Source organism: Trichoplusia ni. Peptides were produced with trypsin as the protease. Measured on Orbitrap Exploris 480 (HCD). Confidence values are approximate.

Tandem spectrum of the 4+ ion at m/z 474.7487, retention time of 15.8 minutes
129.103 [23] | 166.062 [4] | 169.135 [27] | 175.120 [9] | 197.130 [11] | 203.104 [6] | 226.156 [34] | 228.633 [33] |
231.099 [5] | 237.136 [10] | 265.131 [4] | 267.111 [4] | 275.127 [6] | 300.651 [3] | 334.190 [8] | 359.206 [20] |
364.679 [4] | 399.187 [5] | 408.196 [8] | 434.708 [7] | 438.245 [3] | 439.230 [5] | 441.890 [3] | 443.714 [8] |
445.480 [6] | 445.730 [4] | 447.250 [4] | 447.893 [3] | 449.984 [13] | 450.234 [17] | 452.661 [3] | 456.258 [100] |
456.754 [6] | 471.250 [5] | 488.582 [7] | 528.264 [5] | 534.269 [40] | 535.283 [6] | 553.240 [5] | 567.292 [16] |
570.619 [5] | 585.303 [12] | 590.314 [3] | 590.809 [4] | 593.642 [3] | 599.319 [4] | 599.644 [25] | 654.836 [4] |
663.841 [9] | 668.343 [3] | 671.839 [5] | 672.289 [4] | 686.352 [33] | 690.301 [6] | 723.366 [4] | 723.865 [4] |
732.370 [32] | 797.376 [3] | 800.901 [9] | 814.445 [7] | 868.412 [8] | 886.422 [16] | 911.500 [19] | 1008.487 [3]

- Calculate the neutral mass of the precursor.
  Result 1894.966 Da; calc: (m/z − 1.00728) × 4.

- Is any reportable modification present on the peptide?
  Nope.

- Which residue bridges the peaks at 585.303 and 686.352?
  Here the gap is 101.049, a match for threonine (T) with its residue mass of 101.048.

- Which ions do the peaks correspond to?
  175.120 y1 +R | 359.206 y3 +PS | 456.258 y4 +P | 228.633 y4²⁺ | 585.303 y5 +E | 686.352 y6 +T | 814.445 y7 +K | 911.500 y8 +P | 535.283 y10²⁺ +SA | 599.319 y11²⁺ +Q | 663.841 y12²⁺ +E | 732.370 y13²⁺ +H | 488.582 y13³⁺ | 800.901 y14²⁺ +H | 534.269 y14³⁺ | 567.292 y15³⁺ +V | 599.644 y16³⁺ +P | 449.984 y16⁴⁺ | 197.130 b2 +VP | 438.245 y4-H2O | 439.230 y4-NH3 | 668.343 y6-H2O | 447.250 y8-H2O²⁺ | 590.314 y11-H2O²⁺ | 590.809 y11-NH3²⁺ | 654.836 y12-H2O²⁺ | 723.366 y13-H2O²⁺ | 169.135 a2 | 203.104 internal TE-CO | 226.156 internal PK | 231.099 internal TE | 237.136 internal VH | 267.111 internal HE | 275.127 internal HH | 334.190 internal PVH | 471.250 internal PVHH | 450.234 y16⁴⁺ 13C | 723.865 y13-H2O²⁺ 13C

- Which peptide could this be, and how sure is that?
  VPVHHEQSAPKTEPPSR
Reliability: 99%
Close rivals: none